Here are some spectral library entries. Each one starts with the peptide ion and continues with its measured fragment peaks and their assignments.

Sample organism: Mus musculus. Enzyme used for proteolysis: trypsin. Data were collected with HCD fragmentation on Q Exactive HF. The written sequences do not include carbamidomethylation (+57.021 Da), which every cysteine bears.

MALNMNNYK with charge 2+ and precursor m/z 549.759
110.07 9
120.08 7
127.09 6
129.10 31 y1-H2O
130.07 61
130.09 13 y1-NH3
136.08 18 imm. Y
147.11 19 y1
157.13 25 internal-AL-CO
158.06 8
158.09 7
170.09 4
175.09 100 a2
175.12 11
183.11 10
185.13 11 internal-AL
187.11 5
189.09 4
200.14 4 internal-LN-CO
203.09 62 b2
204.13 6
211.11 4
218.10 6 internal-NM-CO
228.13 17 internal-LN
229.06 6
229.09 12 internal-NN
244.17 6
246.09 24 internal-NM
247.08 4
250.12 7
288.20 5
299.17 7 internal-ALN
300.16 6
303.20 5
304.21 5
310.18 19 y2
316.17 9 b3
338.18 6
343.11 5
360.13 13 internal-NMN
392.16 7 internal-NNY
401.29 4
407.19 11 y3-NH3
424.22 25 y3
440.12 4
457.15 6
474.18 7 internal-NMNN
504.21 5
521.24 15 y4-NH3
523.20 5 internal-MNNY
538.26 26 y4
620.21 4
637.24 5
652.28 5 y5-NH3
669.30 24 y5
685.44 6
700.45 6
766.32 17 y6-NH3
783.35 42 y6
794.32 4
800.47 5
879.41 6 y7-NH3
896.43 20 y7
967.47 14 y8
Confidence: 0.99

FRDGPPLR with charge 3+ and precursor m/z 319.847
110.07 20
112.09 6 imm. R-NH3
115.09 6
116.07 9
119.05 15
120.08 82 imm. F
127.09 4 internal-GP-CO
129.10 55
130.09 37
132.08 6
136.08 63
140.07 4
141.10 4
147.04 7
147.11 34
155.08 4 internal-GP
156.11 7
157.11 4 y1-H2O
158.09 12 y1-NH3
167.08 4
167.09 16
175.12 84 y1
183.15 22 internal-PL-CO
185.09 4
194.09 5
211.14 10 internal-PL
212.10 4
213.09 4
215.09 5
226.12 4
228.17 4
232.11 9
233.16 5
244.17 13
249.16 4
251.10 6
251.15 5
260.20 7
271.18 12 y2-NH3
278.15 6
279.10 4
282.11 9
287.15 19 b2-NH3
288.20 26 y2
298.19 4
304.18 8 b2
308.17 10
329.16 8 internal-RDG
347.22 11
357.15 27
367.25 6 y3-H2O
368.23 13 y3-NH3
378.22 4
385.26 100 y3
419.20 32 b3
441.22 5
448.23 35 a4
458.22 6 b4-H2O
459.20 6 b4-NH3
476.23 79 b4
525.29 5
556.24 10
584.32 6
684.34 7
Confidence: 0.99

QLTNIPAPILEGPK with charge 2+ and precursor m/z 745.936
110.07 13
116.07 6
120.08 16
129.07 7
129.10 25 y1-H2O
130.09 9 y1-NH3
136.08 100
141.10 7
147.11 10 y1
155.08 9
155.12 6
158.09 8
169.10 7
173.13 25
175.12 50
183.11 6
183.15 9
185.16 5
188.10 6
196.14 7
197.13 15
198.09 15
201.12 77
207.11 8
214.16 17 a2
216.10 29
224.14 8 b2-H2O
229.12 21
235.11 9
242.15 12 b2
244.17 11 y2
262.14 6
268.17 6
269.12 10
297.16 7
301.19 18 y3
303.30 6
303.31 5
315.17 6
361.18 9
379.23 6 internal-IPAP
392.18 6
393.19 6
412.22 7 y4-H2O
430.23 9 y4
432.19 6
439.23 12 b4-H2O
440.21 6 b4-NH3
457.24 7 b4
492.32 6 internal-PAPIL
531.29 12
543.32 10 y5
553.30 11 b5-NH3
621.36 7 internal-PAPILE
628.34 47
753.45 27 y7
791.41 13
792.41 17
824.49 5 y8
875.44 8
921.54 67 y9
940.44 6
1249.72 9 y12
1279.61 6
Confidence: 0.99

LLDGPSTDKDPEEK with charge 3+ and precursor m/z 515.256
110.07 4
116.07 4
127.09 6
129.07 6
129.10 100 y1-H2O
130.09 24 y1-NH3
133.04 5
136.08 8
147.11 20 y1
155.08 4
157.10 6
167.08 3
175.12 8
181.13 6
183.11 4
183.15 8
185.09 3
195.11 4
199.11 5
199.18 39 a2
201.12 6
209.09 4
211.14 8
224.10 6
226.12 7
227.10 12
227.18 6 b2
240.13 15
242.19 4
244.13 4
258.15 34 y2-H2O
268.13 4
276.07 3
276.16 27 y2
286.14 4 internal-LDG
321.07 4
341.09 5
356.15 11 internal-PEE
386.15 4
387.19 5 y3-H2O
389.24 4
404.16 4
422.17 3
436.10 5
484.24 4 y4-H2O
502.25 59 y4
573.27 4 y10²⁺
599.38 7
601.78 5 y11²⁺
683.30 5
693.23 5
701.31 10
745.37 5 y6
772.28 5
790.29 6
798.33 6
816.34 13
821.33 4
832.42 7
860.40 5 y7
918.38 4
934.42 3
961.45 5 y8
1048.48 7 y9
Confidence: 0.99

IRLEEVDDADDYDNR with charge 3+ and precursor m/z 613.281
110.07 12
112.09 7 imm. R-NH3
115.09 6
120.08 10
129.10 22
136.08 24 imm. Y
141.07 7
147.11 7
158.09 9 y1-NH3
159.08 15 internal-DA-CO
175.12 29 y1
183.11 12
185.06 15
187.07 12 internal-DA
201.12 12
203.07 11 internal-DD-CO
213.09 5
215.10 7 internal-VD
228.13 8
231.06 19 internal-DD
238.08 5
243.13 5 internal-LE
244.17 7
251.10 9
253.17 26 b2-NH3
255.11 7
256.09 7
270.19 15 b2
272.14 24 y2-NH3
289.16 100 y2
302.10 10 internal-DDA
303.31 7
304.16 5
366.25 6 b3-NH3
383.28 6 b3
387.16 7 y3-NH3
404.19 25 y3
457.24 6
484.33 9 a4
499.30 9
500.34 11
512.32 34 b4
528.33 10
564.28 6
567.25 48 y4
596.40 6
635.32 6
641.36 83 b5
676.34 5
682.28 41 y5
712.44 12 a6
740.43 18 b6
742.37 7
797.31 47 y6
813.39 7
839.41 10
855.46 23 b7
868.35 14 y7
884.43 6
885.43 10
952.47 7 b8-H2O
970.49 49 b8
983.37 7 y8
999.44 6
Confidence: 0.99